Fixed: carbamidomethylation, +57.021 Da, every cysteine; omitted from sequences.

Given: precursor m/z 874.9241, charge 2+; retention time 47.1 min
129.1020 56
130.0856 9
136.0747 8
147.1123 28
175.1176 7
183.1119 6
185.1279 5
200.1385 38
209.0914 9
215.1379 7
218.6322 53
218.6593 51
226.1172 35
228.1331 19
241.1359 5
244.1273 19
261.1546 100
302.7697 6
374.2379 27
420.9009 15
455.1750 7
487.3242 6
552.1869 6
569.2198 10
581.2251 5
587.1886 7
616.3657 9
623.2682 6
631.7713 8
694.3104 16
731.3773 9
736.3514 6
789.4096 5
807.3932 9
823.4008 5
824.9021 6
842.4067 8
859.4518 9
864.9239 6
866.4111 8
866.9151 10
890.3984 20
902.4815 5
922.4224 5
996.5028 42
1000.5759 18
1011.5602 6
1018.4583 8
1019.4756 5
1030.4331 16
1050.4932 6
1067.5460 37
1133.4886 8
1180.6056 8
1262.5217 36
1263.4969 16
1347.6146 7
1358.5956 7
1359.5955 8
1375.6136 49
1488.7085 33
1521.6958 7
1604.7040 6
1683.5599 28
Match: NLN[Ammonia-loss]DEIAHQDELINK
Match confidence: leaning
Measured neutral mass: 1747.834 Da
Ions assigned:
129.1020 56 y(1)-H2O
130.0856 9 y(1)-NH3
136.0747 8 none
147.1123 28 y(1)
175.1176 7 none
183.1119 6 none
185.1279 5 internal IA
200.1385 38 a(2)
209.0914 9 none
215.1379 7 none
218.6322 53 none
218.6593 51 none
226.1172 35 none
228.1331 19 b(2)
241.1359 5 none
244.1273 19 y(2)-NH3
261.1546 100 y(2)
302.7697 6 none
374.2379 27 y(3)
420.9009 15 none
455.1750 7 internal LN[Ammonia-loss]DE
487.3242 6 y(4)
552.1869 6 b(5)-NH3
569.2198 10 b(5)
581.2251 5 none
587.1886 7 none
616.3657 9 y(5)
623.2682 6 none
631.7713 8 b(11) 2+
694.3104 16 none
731.3773 9 none
736.3514 6 none
789.4096 5 none
807.3932 9 none
823.4008 5 none
824.9021 6 none
842.4067 8 none
859.4518 9 y(7)
864.9239 6 none
866.4111 8 precursor-NH3 2+
866.9151 10 precursor-NH3 2+ isotope
890.3984 20 b(8)
902.4815 5 none
922.4224 5 none
996.5028 42 y(8)
1000.5759 18 none
1011.5602 6 none
1018.4583 8 b(9)
1019.4756 5 none
1030.4331 16 none
1050.4932 6 none
1067.5460 37 y(9)
1133.4886 8 b(10)
1180.6056 8 none
1262.5217 36 b(11)
1263.4969 16 none
1347.6146 7 a(12)
1358.5956 7 b(12)-NH3
1359.5955 8 b(12)-NH3 isotope
1375.6136 49 b(12)
1488.7085 33 b(13)
1521.6958 7 y(13)
1604.7040 6 none
1683.5599 28 none

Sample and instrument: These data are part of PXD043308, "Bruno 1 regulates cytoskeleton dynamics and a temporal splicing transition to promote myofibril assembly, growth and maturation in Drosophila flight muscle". The analysed material came from Drosophila melanogaster. Recorded for this sample: material: flight muscle. The peptides come from proteins digested with trypsin. Instrument and fragmentation method: Q Exactive HF, HCD.